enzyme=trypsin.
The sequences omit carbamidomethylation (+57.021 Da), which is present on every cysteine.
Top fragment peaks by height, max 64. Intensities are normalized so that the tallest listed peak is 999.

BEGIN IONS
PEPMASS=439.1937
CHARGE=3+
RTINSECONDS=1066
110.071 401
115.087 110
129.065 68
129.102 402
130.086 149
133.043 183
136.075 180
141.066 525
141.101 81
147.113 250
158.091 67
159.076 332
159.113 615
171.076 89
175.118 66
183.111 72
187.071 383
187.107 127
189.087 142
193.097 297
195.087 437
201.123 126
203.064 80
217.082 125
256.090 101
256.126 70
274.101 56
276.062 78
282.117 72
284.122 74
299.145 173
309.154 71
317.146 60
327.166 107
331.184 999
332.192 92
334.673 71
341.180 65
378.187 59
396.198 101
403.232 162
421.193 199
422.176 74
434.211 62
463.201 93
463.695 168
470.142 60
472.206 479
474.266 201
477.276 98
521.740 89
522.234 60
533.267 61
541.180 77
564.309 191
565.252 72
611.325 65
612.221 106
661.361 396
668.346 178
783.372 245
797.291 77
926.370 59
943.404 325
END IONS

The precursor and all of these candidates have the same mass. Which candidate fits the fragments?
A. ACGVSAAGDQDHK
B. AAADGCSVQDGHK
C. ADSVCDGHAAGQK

Final answer: C, ADSVCDGHAAGQK.

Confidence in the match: 99%
Annotated peaks: 472.21 [y9++], 129.10 [y1-H2O], 110.07 [immonium H], 187.07 [b2], 159.08 [a2], 943.40 [y9], 147.11 [y1], 783.37 [y8], 474.27 [y5], 133.04 [immonium C(cam)], 668.35 [y7], 463.70 [y9-NH3++], 403.23 [y4], 130.09 [y1-NH3], 256.09 [b3-H2O], 463.20 [y9-H2O++], 332.19 [y3], 521.74 [y10++], 565.25 [y11++], 334.67 [y7++], 611.33 [y6], 470.14 [internal CDGH], 926.37 [y9-NH3], 274.10 [b3]